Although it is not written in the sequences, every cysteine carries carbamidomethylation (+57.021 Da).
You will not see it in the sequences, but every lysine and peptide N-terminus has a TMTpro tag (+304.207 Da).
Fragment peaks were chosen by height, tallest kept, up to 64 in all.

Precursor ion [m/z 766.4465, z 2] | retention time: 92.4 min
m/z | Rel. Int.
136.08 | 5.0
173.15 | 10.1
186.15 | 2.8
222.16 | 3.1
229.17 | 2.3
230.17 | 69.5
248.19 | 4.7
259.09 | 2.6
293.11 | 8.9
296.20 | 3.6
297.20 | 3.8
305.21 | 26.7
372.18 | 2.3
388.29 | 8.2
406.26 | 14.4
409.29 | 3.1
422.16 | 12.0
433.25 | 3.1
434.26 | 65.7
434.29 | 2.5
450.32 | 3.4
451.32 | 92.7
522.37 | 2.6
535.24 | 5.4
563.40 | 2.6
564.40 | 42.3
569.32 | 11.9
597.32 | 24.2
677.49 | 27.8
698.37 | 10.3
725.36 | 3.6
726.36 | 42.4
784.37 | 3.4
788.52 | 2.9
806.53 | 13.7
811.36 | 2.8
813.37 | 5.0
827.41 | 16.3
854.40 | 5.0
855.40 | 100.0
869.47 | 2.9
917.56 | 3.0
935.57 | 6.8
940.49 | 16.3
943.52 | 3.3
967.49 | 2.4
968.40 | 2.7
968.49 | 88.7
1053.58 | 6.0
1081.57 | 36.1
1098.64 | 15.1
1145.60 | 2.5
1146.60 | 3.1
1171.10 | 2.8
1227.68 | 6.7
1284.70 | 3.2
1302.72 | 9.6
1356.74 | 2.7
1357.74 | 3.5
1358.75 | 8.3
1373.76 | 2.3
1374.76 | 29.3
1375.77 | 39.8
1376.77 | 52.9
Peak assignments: 136.08: immonium Y, 259.09: internal EE, 293.11: internal YE, 305.21: whole tag, 372.18: internal EEL, 406.26: a(1), 422.16: internal YEE, 434.26: b(1), 434.29: y(1)-NH3, 451.32: y(1), 535.24: internal YEEL, 564.40: y(2), 569.32: a(2), 597.32: b(2), 677.49: y(3), 698.37: a(3), 726.36: b(3), 788.52: y(4)-H2O, 806.53: y(4), 827.41: a(4), 855.40: b(4), 917.56: y(5)-H2O, 935.57: y(5), 940.49: a(5), 968.49: b(5), 1053.58: a(6), 1081.57: b(6), 1098.64: y(6)
Assignment: EYEELIK
How sure: 99%
PTMs: only the fixed ones | Monoisotopic mass: 1530.8791 Da | Mass error: -0.4 ppm | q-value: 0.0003 | Protein: Nexilin (NEXN, Q0ZGT2) | Residues: 430-436 | Taxon: Homo sapiens | Precursor neutral mass: 1530.878 Da | Order not fixed by the main ion series: none

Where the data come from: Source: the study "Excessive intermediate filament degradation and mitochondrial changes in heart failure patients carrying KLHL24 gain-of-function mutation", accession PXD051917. The sample originates from Homo sapiens. Cleavage enzyme: trypsin. Fragmentation was carried out by HCD, with Orbitrap Exploris 480 as the instrument.